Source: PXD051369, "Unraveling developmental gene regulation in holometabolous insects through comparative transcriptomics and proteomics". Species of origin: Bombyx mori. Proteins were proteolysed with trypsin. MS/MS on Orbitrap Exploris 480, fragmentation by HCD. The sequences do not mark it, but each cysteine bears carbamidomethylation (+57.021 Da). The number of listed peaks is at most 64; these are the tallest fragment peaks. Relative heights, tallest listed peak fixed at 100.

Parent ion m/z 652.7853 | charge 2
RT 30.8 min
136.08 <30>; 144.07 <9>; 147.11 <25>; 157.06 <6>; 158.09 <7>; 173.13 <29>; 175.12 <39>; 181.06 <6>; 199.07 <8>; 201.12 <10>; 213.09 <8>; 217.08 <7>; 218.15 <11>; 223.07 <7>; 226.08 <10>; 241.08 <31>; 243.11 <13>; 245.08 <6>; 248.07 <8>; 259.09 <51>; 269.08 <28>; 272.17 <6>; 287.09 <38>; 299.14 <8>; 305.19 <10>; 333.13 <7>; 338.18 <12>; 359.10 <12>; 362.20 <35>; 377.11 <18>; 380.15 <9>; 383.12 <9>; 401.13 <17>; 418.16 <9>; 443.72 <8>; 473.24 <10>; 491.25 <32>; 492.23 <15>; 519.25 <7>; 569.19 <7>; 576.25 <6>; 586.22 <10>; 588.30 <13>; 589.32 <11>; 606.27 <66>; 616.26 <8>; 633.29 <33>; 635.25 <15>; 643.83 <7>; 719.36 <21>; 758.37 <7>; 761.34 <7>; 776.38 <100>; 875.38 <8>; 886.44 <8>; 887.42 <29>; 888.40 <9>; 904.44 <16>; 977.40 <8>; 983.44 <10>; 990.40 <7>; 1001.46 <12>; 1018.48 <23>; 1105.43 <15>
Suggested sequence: [+42.0106]-DENQGIDEGSAK - 80%
Neutral mass: 1303.556 Da
Annotation: 147.11 -> y1, 201.12 -> y2-NH3, 217.08 -> DE-CO internal, 218.15 -> y2, 243.11 -> NQ internal, 245.08 -> DE internal, 259.09 -> a2, 269.08 -> b2-H2O, 287.09 -> b2, 305.19 -> y3, 362.20 -> y4, 383.12 -> b3-H2O, 401.13 -> b3, 473.24 -> y5-H2O, 491.25 -> y5, 569.19 -> b5-NH3, 586.22 -> b5, 606.27 -> y6, 719.36 -> y7, 758.37 -> y8-H2O, 776.38 -> y8, 887.42 -> y9-NH3, 904.44 -> y9, 1001.46 -> y10-NH3, 1018.48 -> y10